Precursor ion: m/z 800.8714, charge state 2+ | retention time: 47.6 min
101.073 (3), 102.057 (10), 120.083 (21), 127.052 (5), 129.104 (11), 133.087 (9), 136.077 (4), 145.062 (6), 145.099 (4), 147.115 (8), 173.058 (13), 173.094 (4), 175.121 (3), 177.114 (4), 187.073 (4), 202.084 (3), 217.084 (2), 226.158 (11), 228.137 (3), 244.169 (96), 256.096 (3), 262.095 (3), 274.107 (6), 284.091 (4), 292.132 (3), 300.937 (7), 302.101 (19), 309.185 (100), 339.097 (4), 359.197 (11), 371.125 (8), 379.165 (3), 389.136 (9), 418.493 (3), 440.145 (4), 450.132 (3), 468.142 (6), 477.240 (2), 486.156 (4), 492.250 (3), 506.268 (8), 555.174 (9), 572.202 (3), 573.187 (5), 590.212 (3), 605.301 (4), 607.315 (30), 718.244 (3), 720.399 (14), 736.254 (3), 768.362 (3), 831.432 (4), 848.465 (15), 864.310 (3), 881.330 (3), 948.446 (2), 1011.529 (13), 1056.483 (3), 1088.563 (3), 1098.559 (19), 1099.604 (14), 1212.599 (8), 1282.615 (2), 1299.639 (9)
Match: N(deam)GESNSYQITFDPK (prob. 0.95)
Mods: deamidation on N1; Calculated mass: 1599.7053 Da; Share of listed intensity explained: 66%; Bonds covered: 12 of 13; Protein: Lipase chaperone (KII88_03015, A0AB35FYG5); Residues the ladder does not order: N1-G2
Ion assignments: 101.073 imm Q | 102.057 imm E | 120.083 imm F | 129.104 y1-18 | 136.077 imm Y | 145.062 a2 | 147.115 y1 | 173.058 b2 | 187.073 int(GE) | 202.084 int(SN) | 217.084 int(ES) | 226.158 y2-18 | 244.169 y2 | 274.107 a3 | 284.091 b3-18 | 292.132 int(YQ) | 302.101 b3 | 359.197 y3 | 371.125 b4-18 | 379.165 int(SYQ) | 389.136 b4 | 477.240 int(ITFD) | 486.156 b5-17 | 492.250 int(SYQI) | 506.268 y4 | 572.202 b6-18 | 573.187 b6-17 | 590.212 b6 | 607.315 y5 | 720.399 y6 | 736.254 b7-17 | 831.432 y7-17 | 848.465 y7 | 864.310 b8-17 | 881.330 b8 | 1011.529 y8 | 1098.559 y9 | 1212.599 y10 | 1282.615 y11-17 | 1299.639 y11

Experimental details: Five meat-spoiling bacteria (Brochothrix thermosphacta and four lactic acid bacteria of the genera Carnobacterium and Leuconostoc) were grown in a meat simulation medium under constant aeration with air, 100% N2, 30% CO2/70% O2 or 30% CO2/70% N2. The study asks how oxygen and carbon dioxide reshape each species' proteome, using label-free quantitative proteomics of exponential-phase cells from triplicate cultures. Sample conditions: material: bacterial cells; medium: meat simulation medium; time: exponential growth phase. The protease used was trypsin. Note that the data were acquired on Q Exactive HF-X with HCD fragmentation.